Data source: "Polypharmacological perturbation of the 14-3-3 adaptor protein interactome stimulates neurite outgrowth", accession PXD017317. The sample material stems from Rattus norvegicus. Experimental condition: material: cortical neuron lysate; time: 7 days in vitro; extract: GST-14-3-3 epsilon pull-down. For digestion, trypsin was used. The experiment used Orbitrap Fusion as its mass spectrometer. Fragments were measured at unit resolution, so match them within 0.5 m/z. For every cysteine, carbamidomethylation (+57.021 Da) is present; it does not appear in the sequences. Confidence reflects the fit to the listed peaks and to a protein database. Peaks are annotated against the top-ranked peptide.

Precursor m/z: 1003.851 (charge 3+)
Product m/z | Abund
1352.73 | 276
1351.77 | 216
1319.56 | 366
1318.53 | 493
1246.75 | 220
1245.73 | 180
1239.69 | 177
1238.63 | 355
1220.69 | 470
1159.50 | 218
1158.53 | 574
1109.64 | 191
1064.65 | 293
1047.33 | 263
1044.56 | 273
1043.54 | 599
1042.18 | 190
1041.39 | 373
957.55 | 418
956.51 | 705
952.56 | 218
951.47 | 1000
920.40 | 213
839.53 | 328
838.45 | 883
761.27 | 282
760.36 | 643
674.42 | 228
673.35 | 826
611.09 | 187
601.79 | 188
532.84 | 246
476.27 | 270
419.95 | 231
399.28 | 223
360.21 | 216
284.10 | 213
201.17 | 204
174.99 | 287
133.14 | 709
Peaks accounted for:
| m/z | ion |
|---|---|
| 174.99 | y1 +R |
| 360.21 | y3 +AN |
| 673.35 | y6 +PSE |
| 760.36 | y7 +S |
| 956.51 | y9 +PV |
| 1043.54 | y10 +S |
| 1158.53 | y11 +D |
| 1318.53 | y12 +C |
| 838.45 | b7 |
| 419.95 | b7^2 |
| 951.47 | b8 +I |
| 476.27 | b8^2 |
| 1064.65 | b9 +L |
| 532.84 | b9^2 |
| 1238.63 | b11 +SS |
| 1351.77 | b12 +L |
| 1220.69 | b11-H2O |
| 674.42 | y6 13C |
| 761.27 | y7 13C |
| 839.53 | b7 13C |
| 952.56 | b8 13C |
| 957.55 | y9 13C |
| 1044.56 | y10 13C |
| 1159.50 | y11 13C |
| 1239.69 | b11 13C |
| 1319.56 | y12 13C |
Peptide call: RPQLDLDILSSLINLCDSPVSPSEANR
P(correct): 99%
Modified residues: only the fixed ones
Chemical formula: C127H213N37O45S
Calculated monoisotopic mass: 3008.5237 Da
Explained intensity: 75%
Backbone bonds with an ion: 13 of 26
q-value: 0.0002
Species: Rattus norvegicus
Observed mass: 3008.531 Da